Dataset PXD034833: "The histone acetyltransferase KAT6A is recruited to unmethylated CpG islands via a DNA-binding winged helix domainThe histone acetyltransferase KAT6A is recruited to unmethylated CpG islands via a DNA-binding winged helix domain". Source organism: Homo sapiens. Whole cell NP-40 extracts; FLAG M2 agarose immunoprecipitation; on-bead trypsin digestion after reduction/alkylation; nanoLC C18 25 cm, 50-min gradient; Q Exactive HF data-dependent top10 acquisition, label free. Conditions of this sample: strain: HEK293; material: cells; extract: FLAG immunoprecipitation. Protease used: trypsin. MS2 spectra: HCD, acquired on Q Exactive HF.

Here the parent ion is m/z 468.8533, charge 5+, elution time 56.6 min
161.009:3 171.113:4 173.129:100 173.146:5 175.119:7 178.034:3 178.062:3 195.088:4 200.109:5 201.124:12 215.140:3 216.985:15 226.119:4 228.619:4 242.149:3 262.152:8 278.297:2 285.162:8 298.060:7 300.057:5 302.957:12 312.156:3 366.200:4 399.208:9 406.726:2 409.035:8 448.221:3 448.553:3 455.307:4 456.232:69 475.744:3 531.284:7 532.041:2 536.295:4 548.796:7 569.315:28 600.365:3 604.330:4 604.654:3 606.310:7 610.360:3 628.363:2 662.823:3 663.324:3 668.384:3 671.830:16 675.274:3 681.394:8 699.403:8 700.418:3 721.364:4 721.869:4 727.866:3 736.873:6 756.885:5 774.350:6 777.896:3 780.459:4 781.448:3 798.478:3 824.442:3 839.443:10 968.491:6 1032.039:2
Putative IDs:
- SLESIKGIAVMDKEGNVLGHSR (very high)
Mods: none
Precursor mass error: +1.4 ppm
Intensity explained: 69%
Bonds covered: 15 of 21
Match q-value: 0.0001
Protein: Sideroflexin-4 (SFXN4, Q6P4A7)
Taxon: Homo sapiens
What each peak is:
171.113: internal GI
173.129: a2
175.119: y1
195.088: internal GH
200.109: y3++
201.124: b2
228.619: y4++
242.149: internal GIA
262.152: y2
285.162: y5++
312.156: b3-H2O
366.200: y10+++
399.208: y3
448.221: y12+++
448.553: y12+++ M+1
456.232: y4
475.744: y9-H2O++
548.796: y10++
569.315: y5
604.330: y17+++
606.310: y11++
662.823: y12-H2O++
663.324: y12-NH3++
668.384: y6
671.830: y12++
721.364: y13++
721.869: y13++ M+1
756.885: y14++
839.443: y8
968.491: y9